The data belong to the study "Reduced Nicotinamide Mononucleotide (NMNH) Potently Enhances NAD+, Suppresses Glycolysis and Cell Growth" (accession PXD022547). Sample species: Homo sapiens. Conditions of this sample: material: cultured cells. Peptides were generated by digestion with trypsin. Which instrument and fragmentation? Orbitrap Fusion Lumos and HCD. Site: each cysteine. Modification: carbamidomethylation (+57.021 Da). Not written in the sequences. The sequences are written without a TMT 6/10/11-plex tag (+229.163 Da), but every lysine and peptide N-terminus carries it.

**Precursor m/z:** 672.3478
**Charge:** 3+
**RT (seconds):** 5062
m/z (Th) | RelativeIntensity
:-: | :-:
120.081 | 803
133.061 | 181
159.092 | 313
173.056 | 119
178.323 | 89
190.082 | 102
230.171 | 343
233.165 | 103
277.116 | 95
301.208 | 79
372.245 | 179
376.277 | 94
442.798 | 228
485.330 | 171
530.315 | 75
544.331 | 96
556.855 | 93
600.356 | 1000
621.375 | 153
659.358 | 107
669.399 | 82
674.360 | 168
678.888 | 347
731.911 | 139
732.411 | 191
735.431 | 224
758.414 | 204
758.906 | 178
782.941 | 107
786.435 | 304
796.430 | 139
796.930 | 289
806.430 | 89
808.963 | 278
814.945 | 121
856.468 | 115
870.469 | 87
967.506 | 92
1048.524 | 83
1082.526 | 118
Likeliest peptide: AAIDWFDGKEFSGN, probability 99%
Modifications: only the fixed ones; Monoisotopic mass: 2014.0202 Da; Explained intensity: 61%; Cleavages seen: 12 of 13; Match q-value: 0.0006; Protein match: RNA-binding protein FUS (FUS, P35637); Residues: 349-362; Precursor neutral mass: 2014.022 Da
Ions assigned: b4 at 600.356, imm. F at 120.081, intact tag at 230.171, imm. W at 159.092, b5 at 786.435, b9^2 13C at 732.411, y1 at 133.061, b2 at 372.245, b3 at 485.330, b10^2 at 796.430, b9^2 at 731.911, y2-NH3 at 173.056, y8 at 1082.526, internal-DGKE at 659.358, y2 at 190.082, internal-GKE at 544.331, y3 at 277.116, y7 at 967.506, b7 at 1048.524, b1 at 301.208, internal-DGK at 530.315